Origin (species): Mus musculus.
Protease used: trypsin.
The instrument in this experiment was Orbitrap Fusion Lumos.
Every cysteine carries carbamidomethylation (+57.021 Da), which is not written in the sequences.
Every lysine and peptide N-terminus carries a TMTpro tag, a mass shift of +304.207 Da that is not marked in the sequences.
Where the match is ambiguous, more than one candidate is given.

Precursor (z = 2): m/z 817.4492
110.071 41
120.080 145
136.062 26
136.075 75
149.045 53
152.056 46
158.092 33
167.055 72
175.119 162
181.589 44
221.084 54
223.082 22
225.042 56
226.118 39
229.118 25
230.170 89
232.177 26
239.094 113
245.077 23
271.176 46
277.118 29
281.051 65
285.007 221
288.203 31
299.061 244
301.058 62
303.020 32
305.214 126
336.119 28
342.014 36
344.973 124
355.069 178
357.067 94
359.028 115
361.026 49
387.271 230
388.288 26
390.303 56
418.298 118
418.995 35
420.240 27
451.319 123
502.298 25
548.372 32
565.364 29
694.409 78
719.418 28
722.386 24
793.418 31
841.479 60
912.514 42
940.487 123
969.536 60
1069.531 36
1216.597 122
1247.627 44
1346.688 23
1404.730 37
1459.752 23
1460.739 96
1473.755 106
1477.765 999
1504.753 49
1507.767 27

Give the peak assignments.
y1 = 175.119, y2 = 288.203, y3 = 387.271, y4 = 502.298, y6 = 722.386, y7 = 793.418, y8 = 940.487, y9 = 1069.531, y10 = 1216.597, b1 = 418.298, b2 = 565.364, b3 = 694.409, b4 = 841.479, b5 = 912.514, b6 = 969.536, b8 = 1247.627, b9 = 1346.688, y1-NH3 = 158.092, y2-NH3 = 271.176, a1 = 390.303, internal GYD = 336.119, immonium F = 120.080, immonium Y = 136.075, cleaved tag = 305.214

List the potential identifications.
LFEFAGYDVLR
Est. probability: 99%

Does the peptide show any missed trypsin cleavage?
No missed cleavages.

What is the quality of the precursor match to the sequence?
m/z (calc) = 817.4491; error = +0.1 ppm.

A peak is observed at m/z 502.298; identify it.
That's y4 at m/z 502.298, in other words the last 4 residues (DVLR), charge 1+.